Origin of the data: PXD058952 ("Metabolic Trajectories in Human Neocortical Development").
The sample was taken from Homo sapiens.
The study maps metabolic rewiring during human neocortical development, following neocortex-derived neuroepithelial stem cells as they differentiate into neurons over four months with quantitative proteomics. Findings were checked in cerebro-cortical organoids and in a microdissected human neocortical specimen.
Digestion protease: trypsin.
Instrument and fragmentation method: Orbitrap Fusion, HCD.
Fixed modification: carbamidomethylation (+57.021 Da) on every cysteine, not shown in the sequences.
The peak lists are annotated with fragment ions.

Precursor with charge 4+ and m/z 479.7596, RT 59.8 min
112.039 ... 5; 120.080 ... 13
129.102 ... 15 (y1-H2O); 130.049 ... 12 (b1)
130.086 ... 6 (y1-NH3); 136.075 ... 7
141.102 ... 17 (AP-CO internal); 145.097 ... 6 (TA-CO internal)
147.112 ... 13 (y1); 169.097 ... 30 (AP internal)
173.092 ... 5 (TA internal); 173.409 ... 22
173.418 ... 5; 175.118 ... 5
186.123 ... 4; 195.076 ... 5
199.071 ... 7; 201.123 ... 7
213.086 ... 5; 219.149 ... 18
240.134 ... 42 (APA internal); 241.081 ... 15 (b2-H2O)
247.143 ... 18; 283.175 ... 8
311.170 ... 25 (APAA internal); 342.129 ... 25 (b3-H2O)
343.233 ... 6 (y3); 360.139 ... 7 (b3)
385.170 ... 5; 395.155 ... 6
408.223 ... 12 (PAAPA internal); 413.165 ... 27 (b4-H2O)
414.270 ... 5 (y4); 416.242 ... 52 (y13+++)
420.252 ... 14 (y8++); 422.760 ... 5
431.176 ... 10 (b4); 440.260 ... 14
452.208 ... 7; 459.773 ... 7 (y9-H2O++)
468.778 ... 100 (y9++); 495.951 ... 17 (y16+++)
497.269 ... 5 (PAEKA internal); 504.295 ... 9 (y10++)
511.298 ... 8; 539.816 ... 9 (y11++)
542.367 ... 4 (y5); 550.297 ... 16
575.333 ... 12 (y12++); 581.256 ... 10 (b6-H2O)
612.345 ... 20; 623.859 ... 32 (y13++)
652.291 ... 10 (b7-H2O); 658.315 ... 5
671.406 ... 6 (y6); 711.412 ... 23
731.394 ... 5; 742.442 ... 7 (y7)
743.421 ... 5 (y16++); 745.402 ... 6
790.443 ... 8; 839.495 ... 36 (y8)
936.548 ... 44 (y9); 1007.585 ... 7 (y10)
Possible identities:
- (ac)-SETAPAAPAAAPPAEKAPVK - 99%
Formula: C85H138N22O28; Mass error: +2.2 ppm; Backbone bonds with an ion: 15 of 19; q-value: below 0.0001; Protein match: Histone H1.2 (H1-2, P16403); Position in protein: 2-21; Organism: Homo sapiens; Measured neutral mass: 1915.009 Da